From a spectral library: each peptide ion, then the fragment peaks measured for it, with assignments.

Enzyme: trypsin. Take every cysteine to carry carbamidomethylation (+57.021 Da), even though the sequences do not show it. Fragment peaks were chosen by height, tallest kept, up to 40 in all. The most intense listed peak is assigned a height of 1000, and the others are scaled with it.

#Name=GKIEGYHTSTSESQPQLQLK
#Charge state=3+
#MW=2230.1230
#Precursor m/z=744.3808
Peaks
add_peak(726.450, 1000) <y6>
add_peak(186.124, 337) <b2>
add_peak(233.166, 217)
add_peak(941.541, 180) <y8>
add_peak(467.262, 146) <b5-H2O>
add_peak(260.196, 138) <y2>
add_peak(226.119, 138) <int(QP)>
add_peak(261.159, 120)
add_peak(299.209, 118) <b3>
add_peak(501.337, 117) <y4>
add_peak(388.255, 71) <y3>
add_peak(1377.614, 64) <b13>
add_peak(837.486, 61) <y7-NH3>
add_peak(363.730, 60) <y6(2+)>
add_peak(645.802, 58) <b12(2+)>
add_peak(785.397, 56) <b7>
add_peak(1128.553, 55)
add_peak(1015.005, 52) <y18-NH3(2+)>
add_peak(281.197, 52) <b3-H2O>
add_peak(1345.713, 51) <y12>
add_peak(2032.480, 50)
add_peak(1105.524, 50)
add_peak(689.298, 47)
add_peak(629.396, 46) <y5>
add_peak(1129.539, 46)
add_peak(1023.514, 46) <y18(2+)>
add_peak(216.097, 46) <int(SQ)>
add_peak(1346.679, 44)
add_peak(1024.498, 43)
add_peak(1157.634, 43)
add_peak(1258.666, 42) <y11>
add_peak(428.251, 42) <b4>
add_peak(1290.604, 41) <b12>
add_peak(933.897, 40)
add_peak(525.232, 40)
add_peak(478.231, 40) <b9-H2O(2+)>
add_peak(169.098, 39) <b2-NH3>
add_peak(1493.842, 39)
add_peak(339.204, 38) <int(PQL)>
add_peak(1158.603, 37)
$$$$
Estimated probability: 0.99

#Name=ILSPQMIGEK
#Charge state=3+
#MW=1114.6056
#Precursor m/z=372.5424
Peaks
add_peak(129.102, 1000) <y1-H2O>
add_peak(356.070, 842)
add_peak(86.097, 787) <imm L/I>
add_peak(357.068, 768)
add_peak(286.010, 584)
add_peak(84.045, 484) <imm E-H2O>
add_peak(117.091, 375)
add_peak(287.006, 365)
add_peak(333.176, 363) <y3>
add_peak(84.081, 333) <imm K-NH3>
add_peak(285.009, 320)
add_peak(147.113, 306) <y1>
add_peak(355.234, 305)
add_peak(89.060, 303)
add_peak(133.086, 302)
add_peak(267.116, 297)
add_peak(130.086, 236) <y1-NH3>
add_peak(446.260, 225) <y4>
add_peak(530.329, 194)
add_peak(355.070, 193)
add_peak(104.053, 167) <imm M>
add_peak(185.165, 163)
add_peak(120.081, 154)
add_peak(226.118, 137)
add_peak(314.206, 133) <b3>
add_peak(102.056, 119) <imm E>
add_peak(115.087, 117)
add_peak(493.314, 102)
add_peak(91.058, 100)
add_peak(161.117, 96)
add_peak(269.980, 94)
add_peak(136.076, 90)
add_peak(202.119, 88)
add_peak(402.726, 86)
add_peak(577.304, 85) <y5>
add_peak(129.055, 82)
add_peak(370.124, 81)
add_peak(199.180, 81) <a2>
add_peak(185.092, 72)
add_peak(284.142, 69)
$$$$
Estimated probability: 0.99

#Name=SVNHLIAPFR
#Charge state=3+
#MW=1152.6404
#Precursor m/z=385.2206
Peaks
add_peak(159.113, 1000) <a2>
add_peak(419.240, 772) <y3>
add_peak(86.097, 597) <imm L/I>
add_peak(490.278, 537) <y4>
add_peak(603.362, 414) <y5>
add_peak(252.109, 363) <int(NH)>
add_peak(175.119, 363) <y1>
add_peak(716.445, 298) <y6>
add_peak(551.295, 282) <b5>
add_peak(110.072, 269) <imm H>
add_peak(120.081, 261) <imm F>
add_peak(235.083, 257)
add_peak(210.124, 216) <y3(2+)>
add_peak(438.210, 211) <b4>
add_peak(318.695, 205)
add_peak(322.187, 180) <y2>
add_peak(244.166, 172)
add_peak(365.193, 164) <int(NHL)>
add_peak(114.092, 141)
add_peak(402.213, 121) <y3-NH3>
add_peak(523.299, 118) <a5>
add_peak(410.216, 109) <a4>
add_peak(87.056, 106) <imm N>
add_peak(147.076, 100)
add_peak(187.108, 92) <b2>
add_peak(319.112, 91)
add_peak(136.076, 89)
add_peak(84.082, 85)
add_peak(189.087, 85)
add_peak(147.113, 82)
add_peak(102.056, 81)
add_peak(129.066, 78)
add_peak(129.102, 76)
add_peak(231.113, 76)
add_peak(217.134, 75)
add_peak(158.092, 74) <y1-NH3>
add_peak(251.150, 71) <int(HL)>
add_peak(664.377, 70) <b6>
add_peak(84.045, 68)
add_peak(506.271, 62)
$$$$
Estimated probability: 0.99

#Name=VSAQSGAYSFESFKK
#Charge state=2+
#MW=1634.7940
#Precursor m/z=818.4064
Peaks
add_peak(1250.604, 1000) <y11>
add_peak(1163.568, 803) <y10>
add_peak(129.103, 649) <y1-H2O>
add_peak(240.134, 533) <b3-H2O>
add_peak(897.396, 491)
add_peak(1035.513, 487) <y8>
add_peak(872.453, 450) <y7>
add_peak(1025.451, 398)
add_peak(809.896, 231) <parent-NH3(2+)>
add_peak(509.305, 220) <y4>
add_peak(259.092, 203)
add_peak(275.171, 195)
add_peak(826.363, 190)
add_peak(262.141, 187)
add_peak(147.113, 185) <y1>
add_peak(478.272, 183)
add_peak(679.297, 177)
add_peak(1250.336, 173)
add_peak(1159.590, 172)
add_peak(611.311, 163)
add_peak(200.104, 162) <int(AQ)>
add_peak(1042.502, 157)
add_peak(785.412, 157) <y6>
add_peak(1145.543, 154) <y10-H2O>
add_peak(850.401, 153)
add_peak(827.353, 146)
add_peak(187.108, 142) <b2>
add_peak(351.167, 142)
add_peak(1177.619, 141)
add_peak(1034.754, 139)
add_peak(768.878, 139) <y14(2+)>
add_peak(1077.560, 139)
add_peak(445.233, 132)
add_peak(455.219, 128) <b5-H2O>
add_peak(1408.722, 123)
add_peak(593.297, 119)
add_peak(565.238, 118)
add_peak(620.846, 112)
add_peak(234.145, 109)
add_peak(308.774, 104)
$$$$
Estimated probability: 0.99

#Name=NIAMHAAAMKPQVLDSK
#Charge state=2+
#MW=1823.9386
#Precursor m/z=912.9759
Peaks
add_peak(786.436, 1000) <y7>
add_peak(1187.646, 673) <y11>
add_peak(638.311, 562) <b6>
add_peak(567.272, 524) <b5>
add_peak(228.135, 513) <b2>
add_peak(299.172, 484) <b3>
add_peak(754.903, 484)
add_peak(709.344, 452) <b7>
add_peak(1395.741, 432) <y13>
add_peak(1258.681, 418) <y12>
add_peak(780.386, 414) <b8>
add_peak(234.145, 404) <y2>
add_peak(200.140, 247) <a2>
add_peak(539.277, 239) <a5>
add_peak(1116.605, 226) <y10>
add_peak(1264.645, 172) <b12>
add_peak(1039.528, 166) <b10>
add_peak(484.291, 166)
add_peak(787.419, 164)
add_peak(1478.833, 160)
add_peak(430.209, 155) <b4>
add_peak(349.169, 152) <y3>
add_peak(610.312, 141) <a6>
add_peak(136.076, 138)
add_peak(209.104, 130) <int(HA)>
add_peak(129.103, 130) <y1-H2O>
add_peak(462.261, 128) <y4>
add_peak(502.476, 124)
add_peak(768.434, 119) <y7-H2O>
add_peak(237.124, 115)
add_peak(485.172, 113)
add_peak(572.309, 110)
add_peak(738.002, 106)
add_peak(323.116, 97)
add_peak(310.829, 97)
add_peak(226.119, 97) <int(PQ)>
add_peak(352.988, 96)
add_peak(180.361, 71)
$$$$
Estimated probability: 0.99